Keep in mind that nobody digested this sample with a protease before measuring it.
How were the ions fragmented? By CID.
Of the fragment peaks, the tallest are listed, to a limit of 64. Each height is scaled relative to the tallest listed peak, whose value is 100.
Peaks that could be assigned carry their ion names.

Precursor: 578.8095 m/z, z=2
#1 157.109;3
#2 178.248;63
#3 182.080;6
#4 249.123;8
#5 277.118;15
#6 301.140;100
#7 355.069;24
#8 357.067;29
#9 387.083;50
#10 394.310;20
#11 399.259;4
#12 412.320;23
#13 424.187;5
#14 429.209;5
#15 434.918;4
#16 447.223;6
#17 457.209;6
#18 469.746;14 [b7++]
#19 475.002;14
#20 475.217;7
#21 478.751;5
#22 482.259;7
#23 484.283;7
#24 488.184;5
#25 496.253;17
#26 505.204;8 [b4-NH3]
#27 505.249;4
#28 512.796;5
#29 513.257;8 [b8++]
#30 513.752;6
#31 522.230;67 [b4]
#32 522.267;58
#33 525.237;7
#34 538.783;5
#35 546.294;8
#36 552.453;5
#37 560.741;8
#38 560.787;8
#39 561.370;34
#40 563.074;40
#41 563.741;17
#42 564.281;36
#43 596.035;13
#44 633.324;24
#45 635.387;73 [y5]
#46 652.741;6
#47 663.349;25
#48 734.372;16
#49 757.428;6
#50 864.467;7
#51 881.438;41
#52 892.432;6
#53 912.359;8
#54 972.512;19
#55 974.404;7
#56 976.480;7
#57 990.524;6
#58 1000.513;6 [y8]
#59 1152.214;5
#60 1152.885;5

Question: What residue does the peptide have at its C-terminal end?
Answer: Leucine or isoleucine, written L/I.

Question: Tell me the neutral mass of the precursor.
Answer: 1155.604 Da, where the mass equals 2 times (m/z − 1.00728).

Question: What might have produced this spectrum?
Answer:
* RYSDIFRSL - 0.95

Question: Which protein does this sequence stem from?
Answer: GEM-interacting protein (GMIP, Q9P107), residues 17 to 25.

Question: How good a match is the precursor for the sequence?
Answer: The m/z should be 578.8091 in theory, so the error is +0.7 ppm.

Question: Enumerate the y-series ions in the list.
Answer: y5 and y8.

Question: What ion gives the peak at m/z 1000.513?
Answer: m/z 1000.513: y8, the last 8 residues (YSDIFRSL), charge 1+.